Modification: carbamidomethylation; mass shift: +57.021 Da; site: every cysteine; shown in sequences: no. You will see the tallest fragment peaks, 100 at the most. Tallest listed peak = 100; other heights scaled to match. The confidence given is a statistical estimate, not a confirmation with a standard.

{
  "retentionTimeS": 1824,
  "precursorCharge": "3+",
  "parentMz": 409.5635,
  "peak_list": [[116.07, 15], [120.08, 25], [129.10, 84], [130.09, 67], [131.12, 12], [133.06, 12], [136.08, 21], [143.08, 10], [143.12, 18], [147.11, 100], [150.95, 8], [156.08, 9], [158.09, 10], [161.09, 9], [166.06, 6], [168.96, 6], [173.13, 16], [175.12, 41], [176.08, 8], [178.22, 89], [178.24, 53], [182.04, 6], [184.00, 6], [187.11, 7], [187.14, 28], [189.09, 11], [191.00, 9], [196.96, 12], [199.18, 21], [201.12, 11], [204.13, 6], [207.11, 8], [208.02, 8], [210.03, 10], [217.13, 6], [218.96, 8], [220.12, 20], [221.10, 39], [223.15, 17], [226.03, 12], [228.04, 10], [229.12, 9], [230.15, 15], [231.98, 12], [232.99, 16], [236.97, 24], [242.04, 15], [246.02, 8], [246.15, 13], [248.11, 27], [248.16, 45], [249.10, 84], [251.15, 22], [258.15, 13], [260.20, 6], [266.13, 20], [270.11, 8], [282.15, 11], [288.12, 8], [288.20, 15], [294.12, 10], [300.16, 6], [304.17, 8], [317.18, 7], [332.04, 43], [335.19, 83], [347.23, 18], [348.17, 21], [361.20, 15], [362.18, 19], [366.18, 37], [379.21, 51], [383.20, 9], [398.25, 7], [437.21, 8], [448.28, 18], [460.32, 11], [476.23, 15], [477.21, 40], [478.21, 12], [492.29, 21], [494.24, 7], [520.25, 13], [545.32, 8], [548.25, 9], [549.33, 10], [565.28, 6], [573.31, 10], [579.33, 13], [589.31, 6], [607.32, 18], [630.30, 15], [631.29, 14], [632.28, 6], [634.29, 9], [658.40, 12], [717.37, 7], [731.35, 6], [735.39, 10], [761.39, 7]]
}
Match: LQHLDATISTK, 99%
Elemental formula: C53H91N15O18
Calculated mass: 1225.6667 Da
Precursor mass error: +1.6 ppm
Cleavages seen: 8 of 10
Neutral mass: 1225.669 Da
Residues the ladder does not order: L1-H3
Peak assignments: 147.11 y1, 129.10 y1-18, 335.19 y3, 130.09 y1-17, 379.21 b3, 248.16 y2, 366.18 int(HLD), 492.29 b4, 362.18 b3-17, 607.32 b5, 448.28 y4, 361.20 b3-18, 230.15 y2-18, 116.07 y2-17^2+, 579.33 a5, 549.33 y5, 735.39 y7, 288.12 int(DAT), 304.17 b5^2+, 270.11 int(DAT-18), 317.18 y3-18, 717.37 y7-18, 589.31 b5-18, 300.16 int(LDA)

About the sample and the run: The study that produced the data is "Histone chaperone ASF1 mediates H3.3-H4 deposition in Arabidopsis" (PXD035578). Sample origin: Arabidopsis thaliana. Recorded for this sample: strain: Col-0; method: IP-MS, 140 min gradient, Orbitrap. The digesting enzyme was trypsin. Peptides were fragmented with HCD.